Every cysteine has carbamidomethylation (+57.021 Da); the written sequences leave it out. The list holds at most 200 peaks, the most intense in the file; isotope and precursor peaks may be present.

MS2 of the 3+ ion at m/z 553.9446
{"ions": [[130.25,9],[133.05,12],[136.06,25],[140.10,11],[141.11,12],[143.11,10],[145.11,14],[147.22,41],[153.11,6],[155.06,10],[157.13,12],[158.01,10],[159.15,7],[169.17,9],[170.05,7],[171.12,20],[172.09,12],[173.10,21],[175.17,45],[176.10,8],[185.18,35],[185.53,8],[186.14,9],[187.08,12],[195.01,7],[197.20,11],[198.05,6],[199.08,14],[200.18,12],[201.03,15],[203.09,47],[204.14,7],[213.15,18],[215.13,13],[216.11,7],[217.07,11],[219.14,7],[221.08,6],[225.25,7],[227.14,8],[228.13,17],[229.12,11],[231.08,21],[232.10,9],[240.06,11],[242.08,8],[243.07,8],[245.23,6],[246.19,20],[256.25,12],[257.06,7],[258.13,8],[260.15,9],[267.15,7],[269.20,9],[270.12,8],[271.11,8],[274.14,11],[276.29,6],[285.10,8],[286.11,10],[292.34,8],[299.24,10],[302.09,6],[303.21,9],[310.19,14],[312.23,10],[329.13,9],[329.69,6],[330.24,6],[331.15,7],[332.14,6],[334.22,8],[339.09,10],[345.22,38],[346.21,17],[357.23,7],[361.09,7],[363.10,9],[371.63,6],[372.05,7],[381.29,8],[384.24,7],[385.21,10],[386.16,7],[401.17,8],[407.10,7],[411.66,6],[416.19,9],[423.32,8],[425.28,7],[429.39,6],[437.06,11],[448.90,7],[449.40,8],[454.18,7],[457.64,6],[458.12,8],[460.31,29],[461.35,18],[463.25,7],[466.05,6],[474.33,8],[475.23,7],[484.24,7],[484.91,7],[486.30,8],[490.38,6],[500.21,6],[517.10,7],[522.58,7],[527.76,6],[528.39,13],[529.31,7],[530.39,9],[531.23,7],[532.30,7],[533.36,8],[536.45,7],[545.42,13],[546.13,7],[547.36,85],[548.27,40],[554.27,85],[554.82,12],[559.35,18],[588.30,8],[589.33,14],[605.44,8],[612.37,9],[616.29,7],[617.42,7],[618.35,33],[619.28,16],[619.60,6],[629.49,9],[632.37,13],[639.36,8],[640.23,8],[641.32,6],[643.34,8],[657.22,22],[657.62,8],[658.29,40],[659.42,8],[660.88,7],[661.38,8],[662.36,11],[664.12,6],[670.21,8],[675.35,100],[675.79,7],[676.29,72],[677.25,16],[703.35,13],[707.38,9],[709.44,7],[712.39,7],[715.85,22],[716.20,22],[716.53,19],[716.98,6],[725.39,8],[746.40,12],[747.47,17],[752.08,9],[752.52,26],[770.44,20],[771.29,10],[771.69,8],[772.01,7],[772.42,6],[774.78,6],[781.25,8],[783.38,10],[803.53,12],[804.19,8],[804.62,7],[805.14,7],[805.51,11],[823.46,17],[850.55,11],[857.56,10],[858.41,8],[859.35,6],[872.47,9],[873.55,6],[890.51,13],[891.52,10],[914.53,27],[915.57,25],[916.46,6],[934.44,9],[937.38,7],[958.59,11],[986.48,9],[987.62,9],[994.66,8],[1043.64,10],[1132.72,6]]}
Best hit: ELREELSGAGASDVAR, high, 99%
Calculated mass: 1658.8224 Da | Precursor error: -6.3 ppm | Intensity explained: 25% | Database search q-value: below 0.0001 | Taxon: Prymnesium parvum | Measured neutral mass: 1658.812 Da | Order taken from the database: E1-E4, E5-L6
Peak annotations: 157.13 = y(1)-H2O | 175.17 = y(1) | 215.13 = a(2) | 228.13 = y(2)-H2O | 246.19 = y(2) | 345.22 = y(3) | 381.29 = b(3)-H2O | 460.31 = y(4) | 528.39 = b(4) | 547.36 = y(5) | 548.27 = y(5) iso1 | 618.35 = y(6) | 619.28 = y(6) iso1 | 639.36 = b(5)-H2O | 658.29 = b(13)++ | 675.35 = y(7) | 746.40 = y(8) | 770.44 = b(6) | 771.29 = b(6) iso1 | 803.53 = y(9) | 857.56 = b(7) | 890.51 = y(10) | 891.52 = y(10) iso1 | 914.53 = b(8)

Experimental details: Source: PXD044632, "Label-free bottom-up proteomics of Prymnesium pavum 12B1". Sample from Prymnesium parvum. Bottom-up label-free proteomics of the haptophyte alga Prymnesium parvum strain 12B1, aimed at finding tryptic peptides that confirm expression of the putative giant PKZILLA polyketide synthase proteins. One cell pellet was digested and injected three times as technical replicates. Conditions of this sample: strain: 12B1; material: lyophilized cell pellet; extract: tryptic peptides (urea/SDS lysate). Protease for the digest: trypsin. Fragmentation: HCD; instrument: Orbitrap Fusion. Low-resolution MS/MS; allow 0.5 m/z on fragment masses.